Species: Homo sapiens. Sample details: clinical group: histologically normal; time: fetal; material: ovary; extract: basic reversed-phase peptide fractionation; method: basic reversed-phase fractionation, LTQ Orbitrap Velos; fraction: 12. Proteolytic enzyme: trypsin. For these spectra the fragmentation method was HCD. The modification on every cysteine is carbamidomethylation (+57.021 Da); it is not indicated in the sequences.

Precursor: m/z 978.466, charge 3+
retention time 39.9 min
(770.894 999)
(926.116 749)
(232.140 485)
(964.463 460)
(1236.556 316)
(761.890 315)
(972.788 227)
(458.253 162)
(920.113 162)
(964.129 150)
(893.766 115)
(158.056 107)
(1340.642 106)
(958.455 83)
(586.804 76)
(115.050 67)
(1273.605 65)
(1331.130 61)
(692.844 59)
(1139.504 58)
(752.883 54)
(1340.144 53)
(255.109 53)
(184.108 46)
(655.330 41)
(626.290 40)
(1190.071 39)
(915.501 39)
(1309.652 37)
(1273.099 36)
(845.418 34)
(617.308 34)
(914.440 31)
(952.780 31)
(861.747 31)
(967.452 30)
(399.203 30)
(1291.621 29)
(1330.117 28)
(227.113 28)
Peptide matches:
#1 (carb)-NPPGFAFVEFEDPRDAADAVRELDGR (prob. 90%)
Molecular formula: C128H189N37O43
Share of listed intensity explained: 67%
Backbone bonds with an ion: 7 of 25
Residues whose order the peaks leave open: G4-D12, P13-D15, A16-D18, A19-D24, G25-R26
Labelled peaks:
158.06  b1
227.11  a2
232.14  y2
255.11  b2
399.20  PPGF internal
458.25  y8^2
586.80  y11^2
617.31  PPGFAF internal
626.29  PRDAAD internal
761.89  y14-H2O^2
770.89  y14^2
893.77  y24^3
915.50  y8
926.12  y25^3
972.79  parent-NH3^3
1291.62  y23^2
1331.13  y24-H2O^2
1340.14  y24^2
1340.64  y24^2 isotope